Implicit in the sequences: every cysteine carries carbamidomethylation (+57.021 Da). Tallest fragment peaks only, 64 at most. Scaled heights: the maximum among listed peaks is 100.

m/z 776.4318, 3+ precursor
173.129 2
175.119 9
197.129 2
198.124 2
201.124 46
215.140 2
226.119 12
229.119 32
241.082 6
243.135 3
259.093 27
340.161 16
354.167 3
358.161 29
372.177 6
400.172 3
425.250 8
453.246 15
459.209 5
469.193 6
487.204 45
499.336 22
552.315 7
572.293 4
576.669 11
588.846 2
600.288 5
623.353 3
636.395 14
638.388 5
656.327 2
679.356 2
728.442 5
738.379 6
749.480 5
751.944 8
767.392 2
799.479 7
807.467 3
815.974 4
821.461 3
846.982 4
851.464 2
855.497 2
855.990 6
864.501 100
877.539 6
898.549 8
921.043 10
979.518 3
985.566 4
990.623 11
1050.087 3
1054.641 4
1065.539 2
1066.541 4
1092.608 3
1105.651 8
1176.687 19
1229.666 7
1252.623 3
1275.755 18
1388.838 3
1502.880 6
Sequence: DLEEIPQNIVADLQIHPVKR, 99%
PTMs: none | Cleavages seen: 16 of 19 | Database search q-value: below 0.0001 | Measured neutral mass: 2326.274 Da | Residues the ladder does not order: D1-L2, P17-K19
Peak labels:
173.129 2 none
175.119 9 y1
197.129 2 internal PV
198.124 2 internal PQ-CO
201.124 46 a2
215.140 2 internal LE-CO
226.119 12 internal PQ
229.119 32 b2
241.082 6 internal EE-H2O
243.135 3 internal LE
259.093 27 internal EE
340.161 16 internal PQN
354.167 3 internal LEE-H2O
358.161 29 b3
372.177 6 internal LEE
400.172 3 none
425.250 8 none
453.246 15 internal IPQN
459.209 5 a4
469.193 6 b4-H2O
487.204 45 b4
499.336 22 y4
552.315 7 internal PQNIV
572.293 4 a5
576.669 11 none
588.846 2 y10^2
600.288 5 b5
623.353 3 internal PQNIVA
636.395 14 y5
638.388 5 y11^2
656.327 2 none
679.356 2 none
728.442 5 none
738.379 6 none
749.480 5 y6
751.944 8 y13^2
767.392 2 none
799.479 7 none
807.467 3 y14-NH3^2
815.974 4 y14^2
821.461 3 none
846.982 4 none
851.464 2 none
855.497 2 y15-H2O^2
855.990 6 y15-NH3^2
864.501 100 y15^2
877.539 6 y7
898.549 8 none
921.043 10 y16^2
979.518 3 none
985.566 4 y17^2
990.623 11 y8
1050.087 3 y18^2
1054.641 4 none
1065.539 2 none
1066.541 4 none
1092.608 3 none
1105.651 8 y9
1176.687 19 y10
1229.666 7 none
1252.623 3 none
1275.755 18 y11
1388.838 3 y12
1502.880 6 y13

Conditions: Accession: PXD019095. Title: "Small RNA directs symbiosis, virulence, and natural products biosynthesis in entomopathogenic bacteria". The specimen is from Photorhabdus laumondii. Digestion: trypsin. Instrument used: Q Exactive.